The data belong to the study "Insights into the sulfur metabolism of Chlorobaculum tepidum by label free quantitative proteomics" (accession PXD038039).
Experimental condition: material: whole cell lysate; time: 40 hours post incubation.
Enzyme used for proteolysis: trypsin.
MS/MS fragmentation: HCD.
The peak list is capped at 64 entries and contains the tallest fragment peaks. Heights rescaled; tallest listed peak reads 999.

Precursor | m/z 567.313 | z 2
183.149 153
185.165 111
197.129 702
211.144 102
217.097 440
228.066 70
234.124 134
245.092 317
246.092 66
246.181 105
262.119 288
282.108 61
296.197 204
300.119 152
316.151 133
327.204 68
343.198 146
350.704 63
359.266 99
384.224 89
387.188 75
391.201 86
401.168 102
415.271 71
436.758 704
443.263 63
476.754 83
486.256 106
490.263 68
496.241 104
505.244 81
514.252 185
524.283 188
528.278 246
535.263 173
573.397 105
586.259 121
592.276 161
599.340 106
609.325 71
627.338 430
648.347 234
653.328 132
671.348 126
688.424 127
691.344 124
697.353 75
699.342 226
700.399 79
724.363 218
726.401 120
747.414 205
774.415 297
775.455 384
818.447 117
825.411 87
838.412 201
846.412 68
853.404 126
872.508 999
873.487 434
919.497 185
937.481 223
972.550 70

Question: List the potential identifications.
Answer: FNPSDTLLVK
Estimated confidence: 99%

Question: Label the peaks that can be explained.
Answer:
234.12: a(2)
245.09: b(2)-17
246.18: y(2)
262.12: b(2)
282.11: internal PSD-18
300.12: internal PSD
359.27: y(3)
401.17: internal PSDT
436.76: y(8)(2+)
514.25: internal PSDTL
573.40: y(5)
627.34: internal PSDTLL
688.42: y(6)
775.46: y(7)
872.51: y(8)
Apparently also in the isolation window: QREDGLFEAESYVR, charge 3, m/z 566.94; its peaks: y(4) 524.28, b(5) 586.26, y(5) 653.33, b(6) 699.34, y(6) 724.36, b(7) 846.41, y(7) 853.40